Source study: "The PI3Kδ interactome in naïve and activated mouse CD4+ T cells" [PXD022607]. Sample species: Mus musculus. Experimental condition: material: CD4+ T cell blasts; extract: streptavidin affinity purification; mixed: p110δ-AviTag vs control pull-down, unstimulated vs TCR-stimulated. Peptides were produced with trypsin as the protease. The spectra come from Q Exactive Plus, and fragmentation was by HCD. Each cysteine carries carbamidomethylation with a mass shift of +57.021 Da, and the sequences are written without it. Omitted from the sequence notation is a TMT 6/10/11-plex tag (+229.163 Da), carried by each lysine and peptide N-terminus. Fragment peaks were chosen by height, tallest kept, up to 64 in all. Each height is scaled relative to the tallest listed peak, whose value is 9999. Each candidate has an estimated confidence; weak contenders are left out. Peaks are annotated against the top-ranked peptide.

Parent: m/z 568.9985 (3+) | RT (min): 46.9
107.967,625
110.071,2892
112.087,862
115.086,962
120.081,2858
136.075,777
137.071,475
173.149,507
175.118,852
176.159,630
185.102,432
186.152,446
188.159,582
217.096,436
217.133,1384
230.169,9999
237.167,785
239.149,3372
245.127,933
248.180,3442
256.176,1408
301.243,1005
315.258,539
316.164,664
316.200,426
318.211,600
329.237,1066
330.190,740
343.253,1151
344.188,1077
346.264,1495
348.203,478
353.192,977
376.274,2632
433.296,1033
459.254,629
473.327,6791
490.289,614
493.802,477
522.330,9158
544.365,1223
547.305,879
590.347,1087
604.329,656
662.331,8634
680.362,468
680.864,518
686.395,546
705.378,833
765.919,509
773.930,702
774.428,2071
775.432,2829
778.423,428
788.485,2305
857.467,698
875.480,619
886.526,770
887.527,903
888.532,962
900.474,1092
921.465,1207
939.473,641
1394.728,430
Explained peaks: 376.274 is y1 | 473.327 is y2 | 237.167 is y2(2+) | 544.365 is y3 | 788.485 is y5 | 522.330 is y7(2+) | 329.237 is b1 | 547.305 is b2 | 662.331 is b3 | 459.254 is b5(2+) | 680.362 is y9-17(2+) | 900.474 is b5-17 | 301.243 is a1 | 217.133 is internal-PF-28 | 245.127 is internal-PF | 256.176 is internal-VR | 316.164 is internal-PFA | 112.087 is imm. R-17 | 120.081 is imm. F | 230.169 is whole tag | 680.864 is y9-17(2+) 13C
Sequences that fit: {"VW(diox)DVRPFAPK": "very likely, 90%"}
Formula: C75[13C]8H127N17[15N]2O19 | Mass error: -1.6 ppm | Explained intensity: 57% | Protein: U5 small nuclear ribonucleoprotein 40 kDa protein (Snrnp40, Q6PE01) | Protein positions: 262-271 | Observed mass: 1703.974 Da | Order taken from the database: V4-R5, P6-F7